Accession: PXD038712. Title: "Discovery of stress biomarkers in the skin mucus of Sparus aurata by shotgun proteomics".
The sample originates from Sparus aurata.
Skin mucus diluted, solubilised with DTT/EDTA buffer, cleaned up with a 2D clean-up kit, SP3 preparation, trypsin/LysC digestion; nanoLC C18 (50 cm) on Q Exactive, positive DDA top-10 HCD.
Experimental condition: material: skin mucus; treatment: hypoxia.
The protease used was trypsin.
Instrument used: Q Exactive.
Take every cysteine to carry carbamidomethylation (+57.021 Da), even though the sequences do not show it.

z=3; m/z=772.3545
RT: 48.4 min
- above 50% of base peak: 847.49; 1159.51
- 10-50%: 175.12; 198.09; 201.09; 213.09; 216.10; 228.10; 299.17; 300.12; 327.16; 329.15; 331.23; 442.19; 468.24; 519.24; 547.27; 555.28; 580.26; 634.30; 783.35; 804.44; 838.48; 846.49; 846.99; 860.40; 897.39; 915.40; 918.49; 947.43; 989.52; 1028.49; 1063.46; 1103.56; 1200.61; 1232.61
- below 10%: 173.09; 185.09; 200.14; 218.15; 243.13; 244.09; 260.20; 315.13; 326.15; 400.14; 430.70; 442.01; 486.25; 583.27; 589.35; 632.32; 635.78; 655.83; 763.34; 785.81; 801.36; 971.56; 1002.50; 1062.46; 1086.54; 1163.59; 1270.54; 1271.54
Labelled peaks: {"547.27": "y5", "634.30": "y6 +S", "763.34": "y7 +E", "860.40": "y8 +P", "430.70": "y8^2+", "947.43": "y9 +S", "1062.46": "y10 +D", "1159.51": "y11 +P", "580.26": "y11^2+", "486.25": "b4", "801.36": "b7 +DAE", "915.40": "b8 +N", "1028.49": "b9 +I", "173.09": "y3-H2O^2+", "1270.54": "y12-NH3", "468.24": "b4-H2O", "583.27": "b5-H2O", "783.35": "b7-H2O", "897.39": "b8-H2O", "300.12": "internal PDS", "315.13": "internal AEN", "1063.46": "y10 M+1", "1271.54": "y12-NH3 M+1"}
ID: EDKLDAENIQPDSPESPSTDK, probability 0.99
Modifications: none | Precursor mass error: -1.4 ppm | Matched intensity: 39% | Protein match: Eukaryotic translation initiation factor 4 gamma 1 (EIF4G1, A0A671XZG8) | Taxon: Sparus aurata